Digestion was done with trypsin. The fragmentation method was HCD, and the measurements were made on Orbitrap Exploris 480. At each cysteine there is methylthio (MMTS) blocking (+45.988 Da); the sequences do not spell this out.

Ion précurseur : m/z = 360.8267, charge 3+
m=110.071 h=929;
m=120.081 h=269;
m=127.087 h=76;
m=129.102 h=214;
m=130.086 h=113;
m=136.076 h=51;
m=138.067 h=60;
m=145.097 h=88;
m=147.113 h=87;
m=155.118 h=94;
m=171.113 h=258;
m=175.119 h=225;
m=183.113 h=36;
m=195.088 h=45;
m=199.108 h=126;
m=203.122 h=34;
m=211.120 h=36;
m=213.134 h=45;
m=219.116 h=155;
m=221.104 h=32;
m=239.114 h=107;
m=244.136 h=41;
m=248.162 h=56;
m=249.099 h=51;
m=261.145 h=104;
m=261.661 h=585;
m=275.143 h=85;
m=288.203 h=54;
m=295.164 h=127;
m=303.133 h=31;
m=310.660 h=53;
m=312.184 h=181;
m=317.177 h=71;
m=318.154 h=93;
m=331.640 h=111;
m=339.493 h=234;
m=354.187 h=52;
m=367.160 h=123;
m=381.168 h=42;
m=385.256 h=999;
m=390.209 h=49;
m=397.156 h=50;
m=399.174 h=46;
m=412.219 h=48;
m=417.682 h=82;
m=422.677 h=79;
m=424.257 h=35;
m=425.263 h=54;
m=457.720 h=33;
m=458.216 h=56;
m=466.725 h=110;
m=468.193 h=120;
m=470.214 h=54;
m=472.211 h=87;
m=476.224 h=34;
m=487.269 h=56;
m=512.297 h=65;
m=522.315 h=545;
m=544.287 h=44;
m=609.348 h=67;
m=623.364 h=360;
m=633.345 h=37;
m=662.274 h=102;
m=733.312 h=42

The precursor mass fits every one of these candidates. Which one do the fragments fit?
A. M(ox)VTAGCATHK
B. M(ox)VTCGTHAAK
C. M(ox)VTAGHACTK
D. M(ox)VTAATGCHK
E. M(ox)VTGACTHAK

M(ox)VTAGHACTK (C). b and y ions matched: 8 for A, 5 for B, 11 for C, 6 for D and 6 for E.

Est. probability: 99%
Fragment matches:
mz,ion
147.113,y1
248.162,y2
397.156,y3
468.193,y4
303.133,y5++
662.274,y6
331.640,y6++
733.312,y7
367.160,y7++
417.682,y8++
476.224,b5
129.102,y1-H2O
130.086,y1-NH3
183.113,b2-CH4SO
412.219,b5-CH4SO
458.216,b5-H2O
219.116,a2
339.493,parent-CH4SO+++
110.071,Imm-H